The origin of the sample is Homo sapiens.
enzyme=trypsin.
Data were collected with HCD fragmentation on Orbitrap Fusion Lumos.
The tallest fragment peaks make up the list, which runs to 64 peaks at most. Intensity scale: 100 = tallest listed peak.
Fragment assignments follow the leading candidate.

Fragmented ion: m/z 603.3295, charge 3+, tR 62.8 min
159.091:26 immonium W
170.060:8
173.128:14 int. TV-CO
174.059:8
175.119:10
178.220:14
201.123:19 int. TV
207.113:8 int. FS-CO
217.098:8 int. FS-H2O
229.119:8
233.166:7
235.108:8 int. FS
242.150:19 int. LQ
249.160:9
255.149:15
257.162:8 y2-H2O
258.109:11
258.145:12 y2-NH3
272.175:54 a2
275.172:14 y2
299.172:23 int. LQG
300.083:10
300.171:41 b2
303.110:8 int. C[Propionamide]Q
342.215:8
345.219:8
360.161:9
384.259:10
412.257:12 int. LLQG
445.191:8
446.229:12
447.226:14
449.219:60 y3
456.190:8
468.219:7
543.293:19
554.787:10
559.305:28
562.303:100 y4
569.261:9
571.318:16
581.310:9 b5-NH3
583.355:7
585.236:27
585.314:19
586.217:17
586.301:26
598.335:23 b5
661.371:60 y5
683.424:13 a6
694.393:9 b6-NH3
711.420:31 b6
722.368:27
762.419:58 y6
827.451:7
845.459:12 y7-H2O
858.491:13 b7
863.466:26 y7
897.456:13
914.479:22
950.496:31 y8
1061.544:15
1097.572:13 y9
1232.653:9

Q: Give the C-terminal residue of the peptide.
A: It is lysine (K).

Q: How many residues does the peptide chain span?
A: 15 residues.

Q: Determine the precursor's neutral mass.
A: From (m/z − 1.00728) × 3 we get 1806.967 Da.

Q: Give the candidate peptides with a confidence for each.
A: WLLQGIFSTTVLC[Propionamide]QK (0.90)